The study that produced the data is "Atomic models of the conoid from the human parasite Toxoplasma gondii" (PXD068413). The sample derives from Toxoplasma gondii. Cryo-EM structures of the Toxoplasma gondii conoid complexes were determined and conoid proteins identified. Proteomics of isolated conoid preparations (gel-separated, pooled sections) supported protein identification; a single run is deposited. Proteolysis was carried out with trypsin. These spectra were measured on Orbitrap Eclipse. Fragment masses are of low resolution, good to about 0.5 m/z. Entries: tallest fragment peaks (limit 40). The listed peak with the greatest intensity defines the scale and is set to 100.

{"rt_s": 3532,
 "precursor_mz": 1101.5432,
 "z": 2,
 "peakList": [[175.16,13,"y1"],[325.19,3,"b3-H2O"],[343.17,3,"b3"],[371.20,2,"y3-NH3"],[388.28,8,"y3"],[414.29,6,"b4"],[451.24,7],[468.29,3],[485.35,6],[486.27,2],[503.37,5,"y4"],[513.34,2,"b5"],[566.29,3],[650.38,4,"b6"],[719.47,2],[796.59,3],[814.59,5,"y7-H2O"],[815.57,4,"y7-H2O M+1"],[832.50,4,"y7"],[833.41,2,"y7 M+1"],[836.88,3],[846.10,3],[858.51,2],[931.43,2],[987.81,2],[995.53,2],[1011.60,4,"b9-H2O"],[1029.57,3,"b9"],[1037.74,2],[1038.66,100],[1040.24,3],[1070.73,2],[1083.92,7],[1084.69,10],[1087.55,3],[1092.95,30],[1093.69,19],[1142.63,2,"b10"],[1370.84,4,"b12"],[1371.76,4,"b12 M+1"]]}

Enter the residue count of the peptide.
19 residues in total.

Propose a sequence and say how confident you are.
EVNAVHSEYIIDLTDDGRR
Conf.: confident

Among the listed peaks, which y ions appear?
y1, y3, y4 and y7.

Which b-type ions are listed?
b3, b4, b5, b6, b9, b10 and b12.

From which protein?
Rhoptry metalloprotease toxolysin TLN1 (TLN1, S8G9G0), residues 200 to 218.

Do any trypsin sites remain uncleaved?
1 found, after R18.